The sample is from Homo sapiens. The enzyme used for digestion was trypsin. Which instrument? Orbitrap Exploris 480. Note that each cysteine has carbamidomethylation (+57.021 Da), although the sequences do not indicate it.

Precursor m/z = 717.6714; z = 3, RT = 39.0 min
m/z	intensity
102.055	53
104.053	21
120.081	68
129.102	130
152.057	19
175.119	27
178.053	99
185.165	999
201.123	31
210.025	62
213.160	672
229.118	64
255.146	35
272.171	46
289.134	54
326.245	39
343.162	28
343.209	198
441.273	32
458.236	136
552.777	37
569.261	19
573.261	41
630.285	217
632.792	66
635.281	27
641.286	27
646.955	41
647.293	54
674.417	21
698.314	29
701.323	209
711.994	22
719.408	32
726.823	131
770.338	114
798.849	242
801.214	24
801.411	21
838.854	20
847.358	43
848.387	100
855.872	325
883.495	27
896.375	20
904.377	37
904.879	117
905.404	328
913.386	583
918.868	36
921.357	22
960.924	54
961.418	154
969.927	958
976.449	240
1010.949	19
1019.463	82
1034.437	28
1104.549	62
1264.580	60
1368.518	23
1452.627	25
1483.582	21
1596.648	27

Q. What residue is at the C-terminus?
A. R = arginine.

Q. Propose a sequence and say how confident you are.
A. LVIDNGSGMCKAGFAGDDAPR, probability 99%

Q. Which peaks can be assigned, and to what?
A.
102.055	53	?
104.053	21	imm. M
120.081	68	imm. F
129.102	130	?
152.057	19	?
175.119	27	y1
178.053	99	?
185.165	999	a2
201.123	31	internal-ID-28
210.025	62	?
213.160	672	b2
229.118	64	internal-ID
255.146	35	y2-17
272.171	46	y2
289.134	54	internal-CK
326.245	39	b3
343.162	28	internal-IDN
343.209	198	y3
441.273	32	b4
458.236	136	y4
552.777	37	y11^2
569.261	19	?
573.261	41	y5
630.285	217	y6
632.792	66	y12^2
635.281	27	?
641.286	27	?
646.955	41	y19^3
647.293	54	y19^3 isotope
674.417	21	?
698.314	29	y13^2
701.323	209	y7
711.994	22	precursor-17^3
719.408	32	?
726.823	131	y14^2
770.338	114	y15^2
798.849	242	y16^2
801.214	24	?
801.411	21	?
838.854	20	?
847.358	43	y17-17^2
848.387	100	y8
855.872	325	y17^2
883.495	27	?
896.375	20	?
904.377	37	y18-18^2
904.879	117	y18-17^2
905.404	328	y9
913.386	583	y18^2
918.868	36	?
921.357	22	?
960.924	54	y19-18^2
961.418	154	y19-17^2
969.927	958	y19^2
976.449	240	y10
1010.949	19	y20-17^2
1019.463	82	y20^2
1034.437	28	?
1104.549	62	y11
1264.580	60	y12
1368.518	23	?
1452.627	25	y14
1483.582	21	?
1596.648	27	?